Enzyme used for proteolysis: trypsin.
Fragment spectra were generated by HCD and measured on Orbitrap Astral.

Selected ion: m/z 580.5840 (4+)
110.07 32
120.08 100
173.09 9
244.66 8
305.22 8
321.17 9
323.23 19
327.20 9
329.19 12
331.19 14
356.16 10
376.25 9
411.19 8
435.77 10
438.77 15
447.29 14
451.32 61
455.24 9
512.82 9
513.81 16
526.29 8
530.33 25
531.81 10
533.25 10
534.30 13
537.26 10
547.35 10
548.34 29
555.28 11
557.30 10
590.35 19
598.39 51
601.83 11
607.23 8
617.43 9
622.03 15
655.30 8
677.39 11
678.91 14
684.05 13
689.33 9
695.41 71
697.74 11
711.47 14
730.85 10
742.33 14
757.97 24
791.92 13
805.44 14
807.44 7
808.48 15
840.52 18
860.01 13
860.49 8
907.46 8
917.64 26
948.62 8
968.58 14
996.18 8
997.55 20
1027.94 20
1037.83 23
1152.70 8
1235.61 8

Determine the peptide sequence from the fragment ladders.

Precursor at m/z 580.5840 and 4+, hence neutral mass 2318.307 Da.

y ladder, read from the C-terminal end, beginning with water plus a proton (19.018):
y1 451.32: +432.30 = K(+304.21)
y2 598.39: +147.07 = F
y3 711.47: +113.08 = L/I
y4 840.52: +129.05 = E
y5 968.58: +128.06 = Q
y7 1152.70: +184.12 = a gap that fits A + L/I (order open)
What is left from the last y ion to MH+: 1166.61 = an unassigned stretch

Reading from the N-terminal end, the b series starts at a proton (1.007):
b1 376.25: +375.24 = A with the terminal +304.21
b2 447.29: +71.04 = A
b3 548.34: +101.05 = T
b4 695.41: +147.07 = F
b5 808.48: +113.07 = L/I

Across the two ladders, b 808.48 to the complement of y 1152.70: 359.14 = an unassigned stretch

These steps get as far as [+304.2071]-AATFL[gap 359.14][gap 184.12]QELFK[+304.2071], leaving the gaps open. L stands for leucine or isoleucine, which have the same mass.

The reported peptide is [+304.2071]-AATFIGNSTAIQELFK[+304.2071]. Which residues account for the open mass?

The gap of 359.14 is GNST, calculated 359.144.
The gap of 184.12 is AI, calculated 184.121.
Peptide mass: 2318.313 Da (calculated).

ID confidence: almost certain
Peak annotations:
ion	m/z
imm F	120.08
whole tag	305.22
b1	376.25
b2	447.29
y1	451.32
b3-H2O	530.33
b3	548.34
y2	598.39
b4-H2O	677.39
b4	695.41
y3	711.47
b5	808.48
y4	840.52
y5	968.58
y7	1152.70